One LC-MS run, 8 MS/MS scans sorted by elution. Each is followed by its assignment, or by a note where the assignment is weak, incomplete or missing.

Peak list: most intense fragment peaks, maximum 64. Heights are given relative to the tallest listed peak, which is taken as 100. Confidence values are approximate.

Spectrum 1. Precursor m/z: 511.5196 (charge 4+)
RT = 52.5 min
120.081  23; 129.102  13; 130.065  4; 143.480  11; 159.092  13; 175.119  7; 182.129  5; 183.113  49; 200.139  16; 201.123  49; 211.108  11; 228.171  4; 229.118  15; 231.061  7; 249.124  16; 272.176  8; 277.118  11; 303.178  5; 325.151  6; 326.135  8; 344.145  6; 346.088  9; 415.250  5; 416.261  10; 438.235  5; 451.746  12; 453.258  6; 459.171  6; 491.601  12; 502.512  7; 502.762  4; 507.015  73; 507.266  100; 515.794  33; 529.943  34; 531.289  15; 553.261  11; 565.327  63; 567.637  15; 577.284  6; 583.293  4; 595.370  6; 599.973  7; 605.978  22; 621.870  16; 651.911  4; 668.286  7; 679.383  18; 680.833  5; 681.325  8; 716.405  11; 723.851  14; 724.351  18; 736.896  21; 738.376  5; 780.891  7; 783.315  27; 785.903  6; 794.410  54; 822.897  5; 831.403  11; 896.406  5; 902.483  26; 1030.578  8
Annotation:
175.119: y1 +R
303.178: y2 +Q
416.261: y3 +I
531.289: y4 +D
716.405: y5 +K[+57.0215]
902.483: y6 +W
451.746: y6^2
1030.578: y7 +K
515.794: y7^2
565.327: y8^2 +V
621.870: y9^2 +I
679.383: y10^2 +D
453.258: y10^3
736.896: y11^2 +D
491.601: y11^3
794.410: y12^2 +D
529.943: y12^3
567.637: y13^3 +L
605.978: y14^3 +D
785.903: y12-NH3^2
211.108: b2-NH3
325.151: b3-H2O
326.135: b3-NH3
438.235: b4-H2O
553.261: b5-H2O
668.286: b6-H2O
783.315: b7-H2O
896.406: b8-H2O
200.139: a2
507.015: prec-H2O^4
507.266: prec-NH3^4
201.123: internal DL-CO
228.171: internal VK
229.118: internal DL
231.061: internal DD
344.145: internal DLD
346.088: internal DDD
459.171: internal DLDD
159.092: Imm-W
Best match: QVDLDDDIVKWK[+57.0215]DIQR 90%
Molecular formula: C89H143N25O30 | Protein match: Condensin complex subunit 1 (dpy-28, Q9U2M1) | Order not shown by the fragments: Q1-V2

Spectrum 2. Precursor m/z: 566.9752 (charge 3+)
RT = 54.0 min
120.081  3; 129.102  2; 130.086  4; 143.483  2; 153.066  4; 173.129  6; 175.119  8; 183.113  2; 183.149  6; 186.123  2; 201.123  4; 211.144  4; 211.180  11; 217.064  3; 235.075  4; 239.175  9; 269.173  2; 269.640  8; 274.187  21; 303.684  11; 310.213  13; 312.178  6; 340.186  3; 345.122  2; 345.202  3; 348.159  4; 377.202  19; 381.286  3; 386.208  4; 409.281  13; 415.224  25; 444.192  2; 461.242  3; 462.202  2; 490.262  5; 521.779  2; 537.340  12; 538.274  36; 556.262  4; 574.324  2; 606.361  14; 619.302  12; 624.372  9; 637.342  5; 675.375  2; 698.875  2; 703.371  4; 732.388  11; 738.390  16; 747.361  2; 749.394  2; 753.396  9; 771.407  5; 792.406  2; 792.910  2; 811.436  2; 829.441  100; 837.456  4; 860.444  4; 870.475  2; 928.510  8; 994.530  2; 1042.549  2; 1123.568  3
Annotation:
175.119: y1 +R
274.187: y2 +V
490.262: y4 +TD
619.302: y5 +E
732.388: y6 +L
829.441: y7 +P
415.224: y7^2
928.510: y8 +V
538.274: y9^2 +M[+15.9949]
239.175: b2 +[+26.0157]-LV
310.213: b3 +A
409.281: b4 +V
537.340: b5 +Q
624.372: b6 +S
771.407: b7 +M[+15.9949]
870.475: b8 +V
811.436: y7-H2O
606.361: b6-H2O
753.396: b7-H2O
211.180: a2
381.286: a4
183.149: internal PL-CO
211.144: internal PL
217.064: internal SM[+15.9949]-H2O
235.075: internal SM[+15.9949]
340.186: internal PLE
462.202: internal VQSM[+15.9949]
556.262: internal PLETD
Best match: [+26.0157]-LVAVQSM[+15.9949]VPLETDVR 85%
Protein match: Condensin complex subunit capg-1 (capg-1, G5EFJ4) | Order not shown by the fragments: L1-V2, T12-D13

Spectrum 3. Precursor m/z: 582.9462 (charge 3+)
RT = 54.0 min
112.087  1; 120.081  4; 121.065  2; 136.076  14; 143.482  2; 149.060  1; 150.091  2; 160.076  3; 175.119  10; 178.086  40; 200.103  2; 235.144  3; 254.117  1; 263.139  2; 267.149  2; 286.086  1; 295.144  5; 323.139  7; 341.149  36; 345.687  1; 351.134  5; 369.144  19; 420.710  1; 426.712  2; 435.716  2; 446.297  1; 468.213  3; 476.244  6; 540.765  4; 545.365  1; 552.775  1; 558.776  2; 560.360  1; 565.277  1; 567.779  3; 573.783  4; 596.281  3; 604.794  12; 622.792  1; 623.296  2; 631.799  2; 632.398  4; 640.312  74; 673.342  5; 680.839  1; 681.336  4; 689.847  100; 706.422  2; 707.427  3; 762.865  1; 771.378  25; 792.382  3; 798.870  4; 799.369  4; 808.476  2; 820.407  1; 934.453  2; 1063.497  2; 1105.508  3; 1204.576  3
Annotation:
175.119: y1 +R
345.687: y5^2
476.244: y7^2 +NF
540.765: y8^2 +E
604.794: y9^2 +Q
640.312: y10^2 +A
689.847: y11^2 +V
771.378: y12^2 +Y
369.144: b2 +[+42.0106]-YY
468.213: b3 +V
673.342: y5-NH3
820.407: y6-NH3
934.453: y7-NH3
1063.497: y8-NH3
596.281: y9-NH3^2
631.799: y10-NH3^2
680.839: y11-H2O^2
681.336: y11-NH3^2
762.865: y12-NH3^2
351.134: b2-H2O
178.086: a1
341.149: a2
200.103: internal AQ
235.144: internal YV-CO
263.139: internal YV
112.087: Imm-R-NH3
120.081: Imm-F
136.076: Imm-Y
Best match: [+42.0106]-YYVAQENFPFRDR 85%
Molecular formula: C81H111N21O23 | Protein match: Condensin complex subunit 1 (dpy-28, Q9U2M1) | Order not shown by the fragments: N7-F8, P9-D12

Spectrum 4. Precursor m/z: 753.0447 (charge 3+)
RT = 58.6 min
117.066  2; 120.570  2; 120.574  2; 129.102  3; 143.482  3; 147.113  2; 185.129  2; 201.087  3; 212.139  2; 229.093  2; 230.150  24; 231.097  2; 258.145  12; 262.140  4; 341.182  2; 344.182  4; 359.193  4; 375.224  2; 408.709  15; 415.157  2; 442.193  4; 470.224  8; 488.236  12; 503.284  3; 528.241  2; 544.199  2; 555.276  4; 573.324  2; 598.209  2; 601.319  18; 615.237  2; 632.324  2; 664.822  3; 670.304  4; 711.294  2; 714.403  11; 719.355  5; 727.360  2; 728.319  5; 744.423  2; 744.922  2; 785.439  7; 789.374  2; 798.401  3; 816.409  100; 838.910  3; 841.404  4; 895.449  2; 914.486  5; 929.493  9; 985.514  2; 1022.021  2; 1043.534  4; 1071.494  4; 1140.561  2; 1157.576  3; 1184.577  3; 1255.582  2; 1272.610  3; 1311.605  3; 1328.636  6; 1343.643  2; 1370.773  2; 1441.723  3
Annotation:
147.113: y1 +K
262.140: y2 +D
375.224: y3 +I
503.284: y4 +Q
632.324: y5 +E
719.355: y6 +S
816.409: y7 +P
408.709: y7^2
929.493: y8 +I
1043.534: y9 +N
1157.576: y10 +N
1272.610: y11 +D
1343.643: y12 +A
258.145: b2 +[+57.0215]-SI
359.193: b3 +T
488.236: b4 +E
601.319: b5 +I
714.403: b6 +I
785.439: b7 +A
914.486: b8 +E
985.514: b9 +A
1328.636: b12 +DNN
1441.723: b13 +I
129.102: y1-H2O
798.401: y7-H2O
1140.561: y10-NH3
1255.582: y11-NH3
341.182: b3-H2O
470.224: b4-H2O
1311.605: b12-NH3
117.066: a1
230.150: a2
573.324: a5
185.129: internal IA
201.087: internal AE
229.093: internal NN
231.097: internal TE
344.182: internal ITE
415.157: internal ADNN
442.193: internal PSEQ
555.276: internal PSEQI
670.304: internal PSEQID
Best match: [+57.0215]-SITEIIAEADNNIPSEQIDK 70%

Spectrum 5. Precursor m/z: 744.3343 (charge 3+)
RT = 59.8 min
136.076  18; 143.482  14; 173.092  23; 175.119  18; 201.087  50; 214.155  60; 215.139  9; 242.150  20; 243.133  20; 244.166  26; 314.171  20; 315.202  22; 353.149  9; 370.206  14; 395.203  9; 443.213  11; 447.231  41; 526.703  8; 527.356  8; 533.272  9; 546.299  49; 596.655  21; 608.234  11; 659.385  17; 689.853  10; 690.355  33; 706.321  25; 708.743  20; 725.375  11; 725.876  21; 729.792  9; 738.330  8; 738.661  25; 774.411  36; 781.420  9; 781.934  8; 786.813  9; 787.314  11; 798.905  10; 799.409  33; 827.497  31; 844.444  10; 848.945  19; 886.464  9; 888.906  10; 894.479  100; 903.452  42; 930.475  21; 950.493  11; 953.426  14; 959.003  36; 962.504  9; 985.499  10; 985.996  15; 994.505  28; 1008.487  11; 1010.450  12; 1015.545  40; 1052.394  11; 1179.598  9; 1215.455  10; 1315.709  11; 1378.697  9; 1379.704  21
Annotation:
175.119: y1 +R
447.231: y4 +GTN
546.299: y5 +V
659.385: y6 +I
774.411: y7 +D
903.452: y8 +E
1179.598: y10 +YI
888.906: y15^2
953.426: y16^2 +E
1010.450: y17^2 +N
706.321: y18^3 +P
1052.394: b9
1215.455: b10 +Y
738.330: prec-H2O^3
738.661: prec-NH3^3
136.076: Imm-Y
Best match: NPNEEGM[+15.9949]LEYIEDIVGTNR plus a sodium ion in place of a proton (+21.982 Da), site not determined 90%
Protein match: Chromosome condensation protein dpy-27 (dpy-27, P48996)

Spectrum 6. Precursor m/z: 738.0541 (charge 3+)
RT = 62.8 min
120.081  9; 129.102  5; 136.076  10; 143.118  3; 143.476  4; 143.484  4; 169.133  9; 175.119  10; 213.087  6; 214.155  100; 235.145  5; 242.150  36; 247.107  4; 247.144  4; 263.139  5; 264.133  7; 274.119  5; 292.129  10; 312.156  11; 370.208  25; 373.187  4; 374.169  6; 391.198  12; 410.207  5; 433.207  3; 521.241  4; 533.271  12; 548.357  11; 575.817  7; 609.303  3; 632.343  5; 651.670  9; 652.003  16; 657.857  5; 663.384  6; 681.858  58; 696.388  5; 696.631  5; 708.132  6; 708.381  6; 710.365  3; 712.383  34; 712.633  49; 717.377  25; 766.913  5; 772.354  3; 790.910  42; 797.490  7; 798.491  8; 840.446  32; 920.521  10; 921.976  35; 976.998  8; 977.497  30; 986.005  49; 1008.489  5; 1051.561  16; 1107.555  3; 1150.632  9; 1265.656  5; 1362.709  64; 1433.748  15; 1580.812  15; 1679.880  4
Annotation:
175.119: y1 +R
548.357: y4 +FLL
663.384: y5 +D
920.521: y7 +EK
1051.561: y8 +M
1150.632: y9 +V
575.817: y9^2
1265.656: y10 +D
1362.709: y11 +P
681.858: y11^2
1433.748: y12 +A
717.377: y12^2
1580.812: y13 +F
790.910: y13^2
1679.880: y14 +V
840.446: y14^2
921.976: y15^2 +Y
986.005: y16^2 +Q
242.150: b2 +[+57.0215]-AI
370.208: b3 +Q
533.271: b4 +Y
632.343: b5 +V
976.998: y16-H2O^2
977.497: y16-NH3^2
214.155: a2
213.087: internal PD
235.145: internal YV-CO
247.144: internal VF
263.139: internal YV
264.133: internal QY-CO
292.129: internal QY
312.156: internal PDV
391.198: internal QYV
410.207: internal YVF
120.081: Imm-F
136.076: Imm-Y
Best match: [+57.0215]-AIQYVFAPDVMEKDFLLR 60%

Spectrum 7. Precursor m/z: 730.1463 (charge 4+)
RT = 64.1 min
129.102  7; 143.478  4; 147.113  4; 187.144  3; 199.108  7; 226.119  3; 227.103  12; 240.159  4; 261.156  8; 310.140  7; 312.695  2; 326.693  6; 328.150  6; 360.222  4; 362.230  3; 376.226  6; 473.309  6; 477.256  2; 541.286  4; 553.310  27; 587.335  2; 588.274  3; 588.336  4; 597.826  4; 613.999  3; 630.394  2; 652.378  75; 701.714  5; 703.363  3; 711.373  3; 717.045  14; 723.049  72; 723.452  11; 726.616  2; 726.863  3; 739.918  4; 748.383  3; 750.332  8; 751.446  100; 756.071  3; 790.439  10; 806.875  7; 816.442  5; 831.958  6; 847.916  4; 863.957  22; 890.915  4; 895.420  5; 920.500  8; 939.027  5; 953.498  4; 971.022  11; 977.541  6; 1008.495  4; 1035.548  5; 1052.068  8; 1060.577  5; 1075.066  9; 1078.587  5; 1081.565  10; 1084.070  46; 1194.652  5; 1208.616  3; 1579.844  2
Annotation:
147.113: y1 +K
739.918: y13^2
790.439: y14^2 +T
863.957: y15^2 +M[+15.9949]
920.500: y16^2 +I
613.999: y16^3
971.022: y17^2 +T
1035.548: y18^2 +E
1084.070: y19^2 +P
723.049: y19^3
756.071: y20^3 +V
553.310: b5
652.378: b6 +V
326.693: b6^2
751.446: b7 +V
376.226: b7^2
977.541: b9 +PE
1078.587: b10 +T
129.102: y1-H2O
831.958: y15-CH4SO^2
939.027: y17-CH4SO^2
1052.068: y19-CH4SO^2
1075.066: y19-H2O^2
1060.577: b10-H2O
587.335: b11-H2O^2
711.373: b13-H2O^2
723.452: a7
199.108: internal PE-CO
227.103: internal PE
310.140: internal PET-H2O
328.150: internal PET
Best match: IRPADVVPETIM[+15.9949]TK[+27.9949]IGAHIDDIVNKK 30%

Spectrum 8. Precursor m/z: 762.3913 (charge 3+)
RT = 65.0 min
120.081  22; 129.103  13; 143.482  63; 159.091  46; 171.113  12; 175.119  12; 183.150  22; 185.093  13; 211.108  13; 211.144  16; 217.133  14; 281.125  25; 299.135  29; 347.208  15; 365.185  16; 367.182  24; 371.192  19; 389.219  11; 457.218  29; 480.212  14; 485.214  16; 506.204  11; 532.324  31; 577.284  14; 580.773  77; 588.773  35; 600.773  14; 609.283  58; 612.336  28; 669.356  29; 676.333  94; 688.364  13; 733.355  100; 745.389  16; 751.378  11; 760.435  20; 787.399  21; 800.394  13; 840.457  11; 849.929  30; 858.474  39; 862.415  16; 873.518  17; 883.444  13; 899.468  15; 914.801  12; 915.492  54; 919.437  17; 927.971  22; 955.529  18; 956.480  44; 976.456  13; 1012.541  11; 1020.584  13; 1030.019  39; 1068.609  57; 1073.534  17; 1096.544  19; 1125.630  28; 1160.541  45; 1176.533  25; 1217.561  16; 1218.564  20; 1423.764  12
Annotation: -
Best match: no confident match

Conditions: The sample analysed here came from Caenorhabditis elegans. The study asks how the C. elegans dosage compensation condensin IDC is recruited to the X chromosomes and identifies SDC-3 as an adaptor binding the DPY-27 elbow. Purified recombinant condensin IDC subcomplexes and SDC-3 fragments were cross-linked with BS3 and analysed by cross-linking mass spectrometry to support cryo-EM structural modelling. Recombinant proteins cross-linked with 0.5 mM BS3, cross-linked bands excised from SDS-PAGE, in-gel trypsin digest; Vanquish Neo with 50 cm µPAC Neo column, 60 min gradient; Orbitrap Ascend DDA, stepped HCD. The sample: treatment: BS3 cross-linking; dose: 0.5 mM BS3; extract: in-gel trypsin digest of cross-linked bands. Digestion enzyme: trypsin. The data come from Orbitrap Ascend.